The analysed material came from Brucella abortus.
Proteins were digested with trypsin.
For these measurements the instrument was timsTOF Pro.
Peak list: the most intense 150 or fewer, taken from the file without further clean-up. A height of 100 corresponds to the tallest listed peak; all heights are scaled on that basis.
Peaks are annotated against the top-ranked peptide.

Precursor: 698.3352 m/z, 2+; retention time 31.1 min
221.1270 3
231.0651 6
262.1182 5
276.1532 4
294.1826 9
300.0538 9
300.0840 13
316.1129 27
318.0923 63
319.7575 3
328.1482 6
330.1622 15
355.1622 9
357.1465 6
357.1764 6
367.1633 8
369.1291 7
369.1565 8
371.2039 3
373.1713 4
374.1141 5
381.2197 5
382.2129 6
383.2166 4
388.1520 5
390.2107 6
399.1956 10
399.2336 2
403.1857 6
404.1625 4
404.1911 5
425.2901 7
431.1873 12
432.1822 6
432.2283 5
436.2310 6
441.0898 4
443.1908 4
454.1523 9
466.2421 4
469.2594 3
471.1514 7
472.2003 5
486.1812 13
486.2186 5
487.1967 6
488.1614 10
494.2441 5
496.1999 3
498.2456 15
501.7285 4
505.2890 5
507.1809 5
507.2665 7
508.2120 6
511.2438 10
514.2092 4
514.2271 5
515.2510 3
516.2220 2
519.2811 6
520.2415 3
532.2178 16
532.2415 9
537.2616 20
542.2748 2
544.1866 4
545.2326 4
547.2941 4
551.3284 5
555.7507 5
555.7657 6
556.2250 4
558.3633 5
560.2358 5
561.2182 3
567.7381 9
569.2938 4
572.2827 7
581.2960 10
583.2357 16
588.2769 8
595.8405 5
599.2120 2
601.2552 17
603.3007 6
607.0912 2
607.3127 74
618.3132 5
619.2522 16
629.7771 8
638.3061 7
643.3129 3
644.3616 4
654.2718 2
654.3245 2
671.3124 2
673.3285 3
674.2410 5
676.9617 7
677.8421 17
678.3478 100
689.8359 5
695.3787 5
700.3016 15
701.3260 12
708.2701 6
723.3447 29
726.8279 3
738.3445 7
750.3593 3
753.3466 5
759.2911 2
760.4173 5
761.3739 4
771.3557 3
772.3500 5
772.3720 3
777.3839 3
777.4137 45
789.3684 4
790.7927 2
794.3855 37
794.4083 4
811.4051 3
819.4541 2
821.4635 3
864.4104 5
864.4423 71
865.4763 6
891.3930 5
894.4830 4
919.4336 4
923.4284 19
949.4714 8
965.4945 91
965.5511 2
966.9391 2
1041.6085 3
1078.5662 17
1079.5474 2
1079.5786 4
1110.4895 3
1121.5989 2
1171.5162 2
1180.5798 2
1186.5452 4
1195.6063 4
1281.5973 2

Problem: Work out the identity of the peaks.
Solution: 294.1826 y(2), 381.2197 y(3), 607.3127 y(5), 678.3478 y(6), 777.4137 y(7), 864.4423 y(8), 965.4945 y(9), 1078.5662 y(10), 318.0923 b(3), 532.2178 b(5), 619.2522 b(6), 789.3684 b(8), 300.0840 b(3)-H2O, 514.2092 b(5)-H2O, 601.2552 b(6)-H2O, 700.3016 b(7)-H2O, 771.3557 b(8)-H2O, 689.8359 prec-NH3++, 1079.5786 y(10) M+1

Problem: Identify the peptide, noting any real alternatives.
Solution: DSDITSVAPESFK
Estimated confidence: 99%